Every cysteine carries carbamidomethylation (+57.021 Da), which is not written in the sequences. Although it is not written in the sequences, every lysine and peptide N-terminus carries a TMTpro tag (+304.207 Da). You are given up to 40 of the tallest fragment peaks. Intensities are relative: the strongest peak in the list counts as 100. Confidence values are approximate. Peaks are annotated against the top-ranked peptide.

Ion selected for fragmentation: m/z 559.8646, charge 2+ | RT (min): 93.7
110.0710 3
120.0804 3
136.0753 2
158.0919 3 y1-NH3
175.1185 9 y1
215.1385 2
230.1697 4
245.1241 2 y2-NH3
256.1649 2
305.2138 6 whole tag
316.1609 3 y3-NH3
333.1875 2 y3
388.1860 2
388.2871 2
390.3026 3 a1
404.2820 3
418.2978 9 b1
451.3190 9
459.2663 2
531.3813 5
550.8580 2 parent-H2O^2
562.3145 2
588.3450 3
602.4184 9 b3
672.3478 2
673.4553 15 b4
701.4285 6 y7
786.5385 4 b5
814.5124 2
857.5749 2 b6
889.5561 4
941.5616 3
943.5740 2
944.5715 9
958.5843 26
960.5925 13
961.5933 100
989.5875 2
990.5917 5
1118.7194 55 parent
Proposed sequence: IALALASR (80%); alternatively ILAALASR (20%)
The peaks leave doubt about the order of one residue pair.
Precursor neutral mass: 1117.715 Da

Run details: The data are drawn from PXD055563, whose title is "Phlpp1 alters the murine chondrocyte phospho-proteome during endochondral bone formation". Species of origin: Mus musculus. Recorded for this sample: material: chondrocytes; extract: total protein (unenriched); fraction: 12. Protease used: trypsin. MS used: Orbitrap Fusion Lumos.